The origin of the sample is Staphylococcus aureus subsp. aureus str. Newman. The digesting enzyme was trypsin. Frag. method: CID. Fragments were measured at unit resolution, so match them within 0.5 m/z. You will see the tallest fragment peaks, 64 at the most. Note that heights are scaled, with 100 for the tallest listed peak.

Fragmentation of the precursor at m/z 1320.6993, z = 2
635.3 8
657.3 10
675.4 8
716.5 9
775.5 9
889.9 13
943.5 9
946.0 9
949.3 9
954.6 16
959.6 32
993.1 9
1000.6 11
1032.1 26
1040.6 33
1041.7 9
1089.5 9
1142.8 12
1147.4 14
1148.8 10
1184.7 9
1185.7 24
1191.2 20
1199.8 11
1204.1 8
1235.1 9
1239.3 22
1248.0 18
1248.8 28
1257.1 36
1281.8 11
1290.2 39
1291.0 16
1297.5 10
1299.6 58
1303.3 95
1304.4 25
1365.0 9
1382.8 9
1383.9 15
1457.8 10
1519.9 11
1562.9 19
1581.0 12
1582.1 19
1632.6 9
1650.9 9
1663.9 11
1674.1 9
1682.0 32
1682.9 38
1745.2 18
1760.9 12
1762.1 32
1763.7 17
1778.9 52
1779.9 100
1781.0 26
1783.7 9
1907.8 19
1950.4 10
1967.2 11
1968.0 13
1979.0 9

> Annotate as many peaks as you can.
| m/z | ion |
|---|---|
| 775.5 | y7 |
| 1184.7 | y11 |
| 1382.8 | y13 |
| 1581.0 | y15 |
| 1682.0 | y16 |
| 1778.9 | y17 |
| 1147.4 | y22++ |
| 1967.2 | b19 |
| 657.3 | y6-NH3 |
| 1562.9 | y15-H2O |
| 716.5 | b7-H2O |
| 635.3 | a6 |
| 889.9 | y17++ or b17++ |
| 959.6 | b9 or y9 |
| 1663.9 | y16-H2O or b16-H2O |
| 1760.9 | y17-H2O or b17-H2O |
| 1682.9 | y16 isotope |

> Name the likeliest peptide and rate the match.
AYLVDTAKPTPTPTPKPSTPTTNNK
Confidence in the match: confident, 99%

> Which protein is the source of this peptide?
Bifunctional autolysin (atl, A0A0H3K7X7), residues 586 to 610.